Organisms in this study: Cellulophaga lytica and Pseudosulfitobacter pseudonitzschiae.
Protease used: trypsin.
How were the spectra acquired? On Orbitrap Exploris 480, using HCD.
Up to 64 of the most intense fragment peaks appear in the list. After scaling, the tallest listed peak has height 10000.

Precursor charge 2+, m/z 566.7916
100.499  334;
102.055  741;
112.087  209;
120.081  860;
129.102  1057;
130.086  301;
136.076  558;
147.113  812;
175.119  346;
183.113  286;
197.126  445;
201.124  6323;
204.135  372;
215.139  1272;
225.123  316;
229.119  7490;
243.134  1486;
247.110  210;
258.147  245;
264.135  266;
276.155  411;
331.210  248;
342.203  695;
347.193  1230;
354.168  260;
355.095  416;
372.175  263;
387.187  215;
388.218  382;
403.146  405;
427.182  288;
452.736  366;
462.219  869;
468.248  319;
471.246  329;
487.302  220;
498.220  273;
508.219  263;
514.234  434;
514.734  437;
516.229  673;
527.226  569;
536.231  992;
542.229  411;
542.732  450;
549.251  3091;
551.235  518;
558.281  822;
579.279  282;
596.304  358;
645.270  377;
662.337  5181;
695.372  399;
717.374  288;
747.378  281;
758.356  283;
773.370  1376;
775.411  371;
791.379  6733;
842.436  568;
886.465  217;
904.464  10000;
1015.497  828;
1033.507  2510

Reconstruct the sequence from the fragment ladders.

At charge 2+, a precursor m/z of 566.7916 gives a neutral mass of 1131.569 Da.

y ladder from the C-terminus, baseline water + proton = 19.018:
y1 147.113: +128.095 = K
y2 276.155: +129.042 = E
y3 347.193: +71.038 = A
y4 462.219: +115.026 = D
y5 549.251: +87.032 = S
y6 662.337: +113.086 = L/I
y7 791.379: +129.042 = E
y8 904.464: +113.085 = L/I
y9 1033.507: +129.043 = E
Remainder from the last y ion to MH+: 99.07 = V

b series (read from the N-terminus; start 1.007, a proton):
b2 229.119: +228.112 = a gap consistent with D + L/I, or E + V, or M + P
b3 342.203: +113.084 = L/I
b4 471.246: +129.043 = E

Match: VEIELSDAEK, calculated mass 1131.566 Da. The masses do not tell L from I, so that choice is not read from the ladders.

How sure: confident, 99%
Identified fragments: imm E 102.055, y1-H2O 129.102, y1-NH3 130.086, y1 147.113, a2 201.124, int(EI-CO) 215.139, int(EI-H2O) 225.123, b2 229.119, int(EI) 243.134, y2-H2O 258.147, y2 276.155, b3 342.203, y3 347.193, int(EIE-H2O) 354.168, int(EIE) 372.175, y7-H2O²⁺ 387.187, int(SDAE) 403.146, y8²⁺ 452.736, y4 462.219, b4 471.246, y5 549.251, prec-NH3²⁺ 558.281, y6 662.337, y7-H2O 773.370, y7 791.379, y8 904.464, y9-H2O 1015.497, y9 1033.507